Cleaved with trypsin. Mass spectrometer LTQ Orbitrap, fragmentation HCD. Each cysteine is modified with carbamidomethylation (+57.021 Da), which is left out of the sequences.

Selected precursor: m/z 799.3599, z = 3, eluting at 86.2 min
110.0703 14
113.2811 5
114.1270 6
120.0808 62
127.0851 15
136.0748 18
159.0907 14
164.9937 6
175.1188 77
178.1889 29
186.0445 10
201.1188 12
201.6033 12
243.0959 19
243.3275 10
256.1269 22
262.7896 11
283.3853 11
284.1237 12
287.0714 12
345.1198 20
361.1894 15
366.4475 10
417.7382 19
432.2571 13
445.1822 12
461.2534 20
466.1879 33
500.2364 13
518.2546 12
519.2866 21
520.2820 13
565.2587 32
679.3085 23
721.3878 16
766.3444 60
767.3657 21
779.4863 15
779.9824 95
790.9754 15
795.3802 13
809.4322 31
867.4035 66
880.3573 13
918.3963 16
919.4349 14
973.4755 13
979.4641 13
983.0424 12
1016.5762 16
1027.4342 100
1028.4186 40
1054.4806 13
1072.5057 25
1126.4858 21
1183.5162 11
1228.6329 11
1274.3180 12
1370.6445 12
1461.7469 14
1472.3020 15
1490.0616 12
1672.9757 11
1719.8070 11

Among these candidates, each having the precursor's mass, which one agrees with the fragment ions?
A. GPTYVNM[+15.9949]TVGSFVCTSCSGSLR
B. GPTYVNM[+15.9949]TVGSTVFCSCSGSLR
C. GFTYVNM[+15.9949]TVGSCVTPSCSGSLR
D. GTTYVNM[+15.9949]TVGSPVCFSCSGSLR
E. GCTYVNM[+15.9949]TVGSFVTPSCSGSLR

Final answer: A, GPTYVNM[+15.9949]TVGSFVCTSCSGSLR. Compare the matched b and y ions: 11 for A, 8 for B, 5 for C, 5 for D and 5 for E.

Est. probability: 0.99
Interpreted peaks: 120.0808 (immonium F), 127.0851 (a2), 136.0748 (immonium Y), 175.1188 (y1), 256.1269 (b3), 432.2571 (y4), 518.2546 (b5), 519.2866 (y5), 679.3085 (y6), 766.3444 (y7), 867.4035 (y8), 979.4641 (b9), 1027.4342 (y9), 1126.4858 (y10)